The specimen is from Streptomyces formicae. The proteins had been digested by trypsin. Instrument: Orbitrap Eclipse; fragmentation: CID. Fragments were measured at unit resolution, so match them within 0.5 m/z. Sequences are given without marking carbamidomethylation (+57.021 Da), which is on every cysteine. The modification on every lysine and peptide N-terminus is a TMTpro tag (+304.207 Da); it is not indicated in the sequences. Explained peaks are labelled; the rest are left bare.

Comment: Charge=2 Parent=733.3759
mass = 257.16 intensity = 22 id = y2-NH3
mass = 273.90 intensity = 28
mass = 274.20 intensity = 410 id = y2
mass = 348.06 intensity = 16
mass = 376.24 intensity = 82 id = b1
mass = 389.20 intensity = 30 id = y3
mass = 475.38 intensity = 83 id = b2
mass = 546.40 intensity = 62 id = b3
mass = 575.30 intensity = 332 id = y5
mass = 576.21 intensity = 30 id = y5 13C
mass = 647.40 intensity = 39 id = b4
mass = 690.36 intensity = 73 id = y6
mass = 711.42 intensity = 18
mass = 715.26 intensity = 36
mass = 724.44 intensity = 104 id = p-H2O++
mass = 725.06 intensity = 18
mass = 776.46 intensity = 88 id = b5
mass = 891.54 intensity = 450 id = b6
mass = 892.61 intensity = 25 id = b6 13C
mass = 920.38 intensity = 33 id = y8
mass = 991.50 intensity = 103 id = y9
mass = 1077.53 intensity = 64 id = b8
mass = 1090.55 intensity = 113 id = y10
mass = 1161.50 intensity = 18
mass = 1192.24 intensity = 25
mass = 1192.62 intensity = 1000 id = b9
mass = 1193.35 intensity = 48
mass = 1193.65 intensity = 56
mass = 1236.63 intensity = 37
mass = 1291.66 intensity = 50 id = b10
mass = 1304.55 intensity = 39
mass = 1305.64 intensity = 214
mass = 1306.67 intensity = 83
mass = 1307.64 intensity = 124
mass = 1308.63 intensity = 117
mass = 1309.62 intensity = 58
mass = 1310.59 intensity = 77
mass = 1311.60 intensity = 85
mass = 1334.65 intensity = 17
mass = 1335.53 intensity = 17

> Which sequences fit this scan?
#1 AVATEDGEDVR, probability 0.99